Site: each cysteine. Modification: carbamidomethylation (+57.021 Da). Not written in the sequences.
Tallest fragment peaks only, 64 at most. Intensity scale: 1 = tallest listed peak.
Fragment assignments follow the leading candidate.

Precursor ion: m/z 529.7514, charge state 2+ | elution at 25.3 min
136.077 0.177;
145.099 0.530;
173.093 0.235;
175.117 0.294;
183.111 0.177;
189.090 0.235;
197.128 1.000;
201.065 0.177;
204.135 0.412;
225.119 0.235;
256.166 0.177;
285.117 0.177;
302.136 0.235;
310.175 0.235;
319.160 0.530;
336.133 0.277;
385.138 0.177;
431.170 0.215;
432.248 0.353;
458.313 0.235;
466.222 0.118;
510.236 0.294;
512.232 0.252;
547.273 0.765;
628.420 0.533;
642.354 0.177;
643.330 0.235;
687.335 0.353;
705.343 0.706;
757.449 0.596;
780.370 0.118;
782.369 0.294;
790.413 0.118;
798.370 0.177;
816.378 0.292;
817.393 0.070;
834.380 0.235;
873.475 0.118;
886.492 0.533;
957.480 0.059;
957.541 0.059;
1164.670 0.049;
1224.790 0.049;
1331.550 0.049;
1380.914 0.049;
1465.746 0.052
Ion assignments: 197.128 -> a2, 204.135 -> y2, 225.119 -> b2, 302.136 -> y3-NH3, 319.160 -> y3, 432.248 -> y4, 512.232 -> b5, 547.273 -> y5, 687.335 -> y7-H2O, 705.343 -> y7, 816.378 -> y8-H2O, 834.380 -> y8
Candidate peptides:
1. [-17.0265]-QIEGTDLDGK: 99%
Molecular formula: C44H71N11O19; Theoretical neutral mass: 1057.4928 Da; Precursor error: -4.3 ppm; Intensity explained: 43%; From protein: superoxide dismutase (LOC101494104, A0A1S2YQB9); Location: 97-106; Organism: Cicer arietinum; Neutral mass: 1057.488 Da; Stretches of unproven order: Q1-I2, G4-T5, G9-K10

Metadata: organism=Cicer arietinum. Cleavage enzyme: trypsin. Mass spectrometer: TripleTOF 6600.